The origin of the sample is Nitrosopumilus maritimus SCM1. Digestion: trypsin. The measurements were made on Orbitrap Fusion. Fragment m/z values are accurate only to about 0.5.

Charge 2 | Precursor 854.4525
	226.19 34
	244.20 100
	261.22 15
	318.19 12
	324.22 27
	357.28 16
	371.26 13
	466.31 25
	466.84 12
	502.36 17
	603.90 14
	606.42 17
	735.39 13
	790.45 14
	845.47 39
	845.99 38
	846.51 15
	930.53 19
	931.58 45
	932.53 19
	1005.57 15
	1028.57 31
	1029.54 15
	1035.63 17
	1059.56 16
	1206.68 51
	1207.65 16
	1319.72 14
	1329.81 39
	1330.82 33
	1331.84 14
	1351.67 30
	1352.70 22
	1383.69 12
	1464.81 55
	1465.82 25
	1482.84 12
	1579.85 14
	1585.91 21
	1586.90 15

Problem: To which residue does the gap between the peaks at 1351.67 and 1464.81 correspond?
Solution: The difference is 113.14, which corresponds to leucine or isoleucine (L/I), residue mass 113.08.

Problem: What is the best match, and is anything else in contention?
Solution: KPYIFEASVSGGDIPK
Match confidence: high

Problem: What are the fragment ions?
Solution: y2 244.20, b14 1464.81, y12 1206.68, precursor-H2O^2+ 845.47, b2 226.19, b13 1351.67, b14 M+1 1465.82, b13 M+1 1352.70, y10 930.53, b4 502.36, b9 1035.63, y3 357.28, y11 1059.56, y12 M+1 1207.65, y15 1579.85, y12^2+ 603.90, y15^2+ 790.45, y13 1319.72, b3-H2O 371.26, y14 1482.84

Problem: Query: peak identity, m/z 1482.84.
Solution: The peak at m/z 1482.84 is y14: the last 14 residues (YIFEASVSGGDIPK), charge 1+.

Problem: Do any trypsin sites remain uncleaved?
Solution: No site was missed.

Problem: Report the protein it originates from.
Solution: Large ribosomal subunit protein uL3 (rpl3, A9A5J4), residues 157 to 172.